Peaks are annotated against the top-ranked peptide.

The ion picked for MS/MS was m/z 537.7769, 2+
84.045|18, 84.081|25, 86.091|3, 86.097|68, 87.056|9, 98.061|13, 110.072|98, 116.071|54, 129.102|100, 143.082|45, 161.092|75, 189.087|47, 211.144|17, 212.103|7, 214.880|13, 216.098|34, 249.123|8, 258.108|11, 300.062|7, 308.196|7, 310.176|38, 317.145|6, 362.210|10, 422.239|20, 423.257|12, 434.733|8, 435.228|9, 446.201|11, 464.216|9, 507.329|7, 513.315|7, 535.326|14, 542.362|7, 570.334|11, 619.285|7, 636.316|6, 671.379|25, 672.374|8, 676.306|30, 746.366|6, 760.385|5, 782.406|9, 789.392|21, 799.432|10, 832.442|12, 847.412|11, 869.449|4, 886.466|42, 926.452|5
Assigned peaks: 310.176 y(2) | 423.257 y(3) | 570.334 y(4) | 671.379 y(5) | 799.432 y(6) | 886.466 y(7) | 189.087 b(2) | 129.102 y(1)-H2O | 782.406 y(6)-NH3 | 869.449 y(7)-NH3 | 434.733 y(7)-H2O 2+ | 435.228 y(7)-NH3 2+ | 258.108 b(3)-H2O | 161.092 a(2) | 317.145 internal-TSQ | 362.210 internal-TFI | 464.216 internal-SQTF | 84.045 immonium Q-NH3 | 84.081 immonium K-NH3 | 86.097 immonium L/I
Peptide: STSQTFIYK (0.99)
Formula: C49H75N11O16
Calculated mass: 1073.5393 Da
Intensity explained: 52%
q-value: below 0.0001
Order taken from the database: S1-T2, Y8-K9

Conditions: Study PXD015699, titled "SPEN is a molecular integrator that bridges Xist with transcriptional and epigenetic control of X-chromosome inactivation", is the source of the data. Origin (species): Mus musculus. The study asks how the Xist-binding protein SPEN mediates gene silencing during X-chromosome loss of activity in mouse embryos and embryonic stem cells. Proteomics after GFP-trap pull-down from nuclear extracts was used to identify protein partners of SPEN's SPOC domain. Experimental condition: material: nuclear extract; extract: GFP-trap immunoprecipitate. Proteins were subjected to digestion with trypsin. Precursors were fragmented using HCD; instrument: Q Exactive HF-X.